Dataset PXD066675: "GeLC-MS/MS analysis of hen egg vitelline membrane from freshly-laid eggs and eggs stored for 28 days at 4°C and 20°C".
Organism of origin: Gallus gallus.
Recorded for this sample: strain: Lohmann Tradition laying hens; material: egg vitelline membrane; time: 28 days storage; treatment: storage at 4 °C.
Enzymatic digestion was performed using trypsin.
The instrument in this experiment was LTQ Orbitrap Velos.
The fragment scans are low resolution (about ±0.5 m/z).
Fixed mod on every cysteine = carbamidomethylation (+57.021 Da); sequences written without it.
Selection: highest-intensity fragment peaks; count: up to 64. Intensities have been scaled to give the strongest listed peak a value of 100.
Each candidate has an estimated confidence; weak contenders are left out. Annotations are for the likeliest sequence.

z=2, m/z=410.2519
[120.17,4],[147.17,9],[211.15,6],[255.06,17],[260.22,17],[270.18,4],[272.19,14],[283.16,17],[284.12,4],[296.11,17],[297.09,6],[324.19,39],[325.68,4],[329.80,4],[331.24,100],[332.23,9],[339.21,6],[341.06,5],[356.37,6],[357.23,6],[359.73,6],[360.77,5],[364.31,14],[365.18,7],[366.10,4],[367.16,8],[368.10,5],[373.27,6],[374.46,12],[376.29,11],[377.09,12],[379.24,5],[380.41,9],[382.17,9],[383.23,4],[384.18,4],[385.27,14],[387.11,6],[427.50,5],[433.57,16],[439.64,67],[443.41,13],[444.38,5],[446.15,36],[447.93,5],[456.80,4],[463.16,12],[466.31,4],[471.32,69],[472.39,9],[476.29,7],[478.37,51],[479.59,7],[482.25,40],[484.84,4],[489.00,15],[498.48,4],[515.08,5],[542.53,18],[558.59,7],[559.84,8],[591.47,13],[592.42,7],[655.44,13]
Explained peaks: y1 +K 147.17 | y2 +I 260.22 | y3 +A 331.24 | y4 +F 478.37 | y5 +L 591.47 | b2-H2O 211.15 | b3-H2O 324.19 | b4-H2O 471.32 | b6-H2O 655.44 | imm(F) 120.17 | b4-H2O 13C 472.39 | y5 13C 592.42
Putative peptide: EVLFAIK
Reliability: high
Modified residues: none | Chemical formula: C40H66N8O10 | Matched intensity: 38% | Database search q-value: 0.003 | Protein's organism: Gallus gallus | Measured neutral mass: 818.489 Da | Order not fixed by the main ion series: E1-V2